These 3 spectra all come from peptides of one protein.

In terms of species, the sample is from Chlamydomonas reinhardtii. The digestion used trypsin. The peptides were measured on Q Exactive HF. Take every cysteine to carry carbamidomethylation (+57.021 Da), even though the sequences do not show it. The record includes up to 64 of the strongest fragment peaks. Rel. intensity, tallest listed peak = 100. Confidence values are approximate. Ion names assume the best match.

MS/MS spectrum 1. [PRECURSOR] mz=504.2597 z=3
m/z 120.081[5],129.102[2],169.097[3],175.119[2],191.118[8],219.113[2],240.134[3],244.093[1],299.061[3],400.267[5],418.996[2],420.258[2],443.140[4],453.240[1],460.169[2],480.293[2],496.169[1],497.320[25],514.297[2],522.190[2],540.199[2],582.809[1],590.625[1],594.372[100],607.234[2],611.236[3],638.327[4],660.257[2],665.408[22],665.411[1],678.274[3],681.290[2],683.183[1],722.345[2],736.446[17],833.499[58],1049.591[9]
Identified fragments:
594.372  y5
833.499  y8
497.320  y4
665.408  y6
736.446  y7
191.118  a2
400.267  y3
120.081  imm. F
638.327  y12-NH3^2+
240.134  internal-PAA
678.274  b6
169.097  internal-PA
219.113  b2
175.119  y1
660.257  b6-H2O
460.169  internal-QDDT
480.293  y4-NH3
420.258  internal-PPPK
582.809  y11^2+
244.093  internal-QD
Candidate: AFQDDTPAAPPPKR
How sure: 99%
Next best: -

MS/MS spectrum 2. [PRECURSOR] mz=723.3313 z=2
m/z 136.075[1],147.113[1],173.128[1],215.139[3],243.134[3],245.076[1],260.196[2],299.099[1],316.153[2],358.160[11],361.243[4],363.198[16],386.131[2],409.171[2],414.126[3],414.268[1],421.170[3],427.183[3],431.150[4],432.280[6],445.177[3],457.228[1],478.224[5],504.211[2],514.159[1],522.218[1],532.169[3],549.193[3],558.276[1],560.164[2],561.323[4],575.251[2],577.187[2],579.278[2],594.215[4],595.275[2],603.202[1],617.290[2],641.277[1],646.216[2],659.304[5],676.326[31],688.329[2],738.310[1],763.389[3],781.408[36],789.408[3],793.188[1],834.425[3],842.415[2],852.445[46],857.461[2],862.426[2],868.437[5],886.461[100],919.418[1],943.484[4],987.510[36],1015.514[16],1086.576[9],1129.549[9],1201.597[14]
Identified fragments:
852.445  y8
781.408  y7
1015.514  y9
1129.549  y10
432.280  y4
561.323  y5
361.243  y3
431.150  b4
594.215  b5
834.425  y8-H2O
763.389  y7-H2O
414.126  b4-NH3
421.170  internal-AGYE
577.187  b5-NH3
260.196  y2
299.099  b3-H2O
147.113  y1
136.075  imm. Y
414.268  y4-H2O
Candidate: DSNNYAGYEATLK
How sure: 99%
Next best: -
Probably mixed in: IEDVTPIPTDSTR (2+), giving b2 243.134, b3 358.160, y3 363.198, b4 457.228, y4 478.224, b5 558.276, y6 676.326, y7 789.408, y8 886.461, y9 987.510, y10 1086.576, y11 1201.597

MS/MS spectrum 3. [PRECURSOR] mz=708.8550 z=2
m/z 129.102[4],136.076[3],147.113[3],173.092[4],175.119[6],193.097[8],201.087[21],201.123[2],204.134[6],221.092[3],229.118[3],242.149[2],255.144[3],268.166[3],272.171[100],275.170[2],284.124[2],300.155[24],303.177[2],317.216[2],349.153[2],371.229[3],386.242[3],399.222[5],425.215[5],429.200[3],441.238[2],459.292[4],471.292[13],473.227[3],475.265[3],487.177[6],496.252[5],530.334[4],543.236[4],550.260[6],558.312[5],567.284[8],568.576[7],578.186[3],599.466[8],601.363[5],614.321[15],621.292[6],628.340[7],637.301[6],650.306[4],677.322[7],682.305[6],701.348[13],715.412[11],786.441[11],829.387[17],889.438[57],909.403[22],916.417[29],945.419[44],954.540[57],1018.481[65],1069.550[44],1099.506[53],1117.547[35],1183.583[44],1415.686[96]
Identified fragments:
272.171  y2
1018.481  y10
889.438  y9
1117.547  y11
300.155  b3
201.087  b2
614.321  y6
175.119  y1
399.222  b4
173.092  a2
255.144  y2-NH3
371.229  a4
Candidate: AEVVESTSGGLDPR
How sure: 99%
Next best: -

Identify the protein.
Cytochrome b6-f complex subunit petO, chloroplastic (PETO, Q9LLC6).

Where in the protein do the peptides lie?
AFQDDTPAAPPPKR (63-76), AEVVESTSGGLDPR (102-115), DSNNYAGYEATLK (151-163).

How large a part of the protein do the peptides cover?
Residues covered: 41; residues in the protein: 198; coverage: 21%.